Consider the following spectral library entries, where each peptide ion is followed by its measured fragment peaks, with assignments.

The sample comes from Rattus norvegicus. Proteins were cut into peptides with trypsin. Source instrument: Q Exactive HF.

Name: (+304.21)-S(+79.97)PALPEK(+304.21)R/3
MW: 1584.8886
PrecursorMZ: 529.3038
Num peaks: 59
110.071 22
112.087 12 imm(R-17)
113.142 9
114.235 9
136.076 10
141.102 15
147.191 9
167.081 21
173.128 12
175.119 30 y1
190.793 11
196.108 11
199.108 11
224.102 9
226.119 11
227.102 10
230.170 19
236.103 19
240.250 9
275.842 10
295.139 10
303.928 10
304.213 48 y2^2
317.451 10
348.256 17
360.307 10
374.235 58
376.252 25
388.287 19
417.262 13 y4^2
451.320 19
473.803 24 y5^2
496.645 38 parent-98^3
504.346 32
542.325 16 b3-98
552.367 18
557.850 47 y7^2
620.869 25
640.299 12 b3
658.394 15
673.405 12
674.406 16
727.258 10
832.380 24
833.519 12 y4
919.071 9
959.570 35
992.983 11
1168.660 11
1169.641 11
1173.671 17
1175.676 11
1177.678 13
1179.680 17
1330.793 100
1332.798 66
1350.809 33
1470.207 12
1505.928 73
Posterior probability: 0.99

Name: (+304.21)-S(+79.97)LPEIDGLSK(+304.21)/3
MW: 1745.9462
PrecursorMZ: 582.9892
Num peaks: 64
120.081 3
136.075 2
143.118 8 internal GL-28
171.113 2 internal GL
173.056 2 internal DG
179.034 2
186.076 2
196.060 2
197.128 2
199.107 5 internal PE-28
201.123 2 internal LS
227.102 12 internal PE
229.118 4 internal ID
230.170 7
238.071 1
240.134 3 internal GLS-18
248.194 2
258.145 3 internal GLS
269.679 2 y2^2
274.092 3
286.140 6 internal IDG
292.103 1
294.181 6
305.214 7 whole tag
340.186 2 internal LPE
343.214 2
353.218 3
374.235 15
388.288 2
437.203 5
451.319 38 y1
455.213 6 internal PEID
459.324 8
486.316 2
487.319 90 b2-98
505.330 1
512.234 4 internal PEIDG
520.342 4 y2-18
529.166 3
537.349 2
538.351 100 y2
547.177 4
565.187 3
579.312 2
585.296 11 b2
651.435 6 y3
685.420 8
690.446 2 y4-18
708.457 16 y4
713.415 54 b4-98
731.425 3
780.493 3
783.397 4 a4
798.504 3
805.470 3 y5-18
810.432 1
811.391 42 b4
823.482 15 y5
826.498 6 b5-98
896.480 2 a5
924.474 2 b5
941.525 7 b6-98
998.547 21 b7-98
1096.524 8 b7
Posterior probability: 0.99